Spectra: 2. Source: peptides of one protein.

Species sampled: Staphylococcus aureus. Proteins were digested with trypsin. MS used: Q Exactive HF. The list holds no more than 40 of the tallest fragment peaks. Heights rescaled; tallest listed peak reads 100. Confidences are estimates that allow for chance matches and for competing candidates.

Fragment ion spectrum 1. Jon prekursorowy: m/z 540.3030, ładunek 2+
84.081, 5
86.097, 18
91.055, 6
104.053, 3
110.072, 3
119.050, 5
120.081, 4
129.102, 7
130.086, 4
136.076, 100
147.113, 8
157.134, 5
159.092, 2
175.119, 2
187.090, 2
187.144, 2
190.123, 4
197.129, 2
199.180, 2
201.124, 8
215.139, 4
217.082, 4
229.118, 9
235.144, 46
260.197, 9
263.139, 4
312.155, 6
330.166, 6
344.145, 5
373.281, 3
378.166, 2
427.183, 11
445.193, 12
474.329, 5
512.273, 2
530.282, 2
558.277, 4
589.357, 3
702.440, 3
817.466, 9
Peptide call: YVDLDTLLK
Est. probability: 0.99
Other candidates: -
Fragment ions: 147.113 y1 | 260.197 y2 | 373.281 y3 | 474.329 y4 | 589.357 y5 | 702.440 y6 | 817.466 y7 | 263.139 b2 | 378.166 b3 | 129.102 y1-H2O | 130.086 y1-NH3 | 235.144 a2 | 187.144 int TL-CO | 197.129 int TL-H2O | 201.124 int DL-CO | 215.139 int TL | 217.082 int DT | 229.118 int DL | 312.155 int LDT-H2O | 330.166 int LDT | 344.145 int DLD | 445.193 int DLDT | 84.081 K-NH3 immonium | 86.097 L/I immonium | 136.076 Y immonium

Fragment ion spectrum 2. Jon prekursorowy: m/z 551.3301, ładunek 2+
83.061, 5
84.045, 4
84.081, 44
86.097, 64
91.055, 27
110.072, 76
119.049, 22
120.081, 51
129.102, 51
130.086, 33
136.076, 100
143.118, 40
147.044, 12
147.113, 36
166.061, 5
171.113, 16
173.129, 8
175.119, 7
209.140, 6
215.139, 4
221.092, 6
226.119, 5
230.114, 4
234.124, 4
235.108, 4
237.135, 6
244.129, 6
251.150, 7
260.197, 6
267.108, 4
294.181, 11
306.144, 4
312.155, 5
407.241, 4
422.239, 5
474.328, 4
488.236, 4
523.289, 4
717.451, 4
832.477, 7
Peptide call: GLVDKDTLIK
Est. probability: 0.99
Other candidates: -
Fragment ions: 147.113 y1 | 260.197 y2 | 474.328 y4 | 717.451 y6 | 832.477 y7 | 171.113 b2 | 129.102 y1-H2O | 130.086 y1-NH3 | 143.118 a2 | 84.081 K-NH3 immonium | 86.097 L/I immonium

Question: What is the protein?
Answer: Putative 2-hydroxyacid dehydrogenase SAV2305 (SAV2305, Q99RW8).

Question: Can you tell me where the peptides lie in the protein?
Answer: GLVDKDTLIK (31-40), YVDLDTLLK (190-198).

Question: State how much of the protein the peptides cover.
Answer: Covered: 19 of 317 residues = 6%.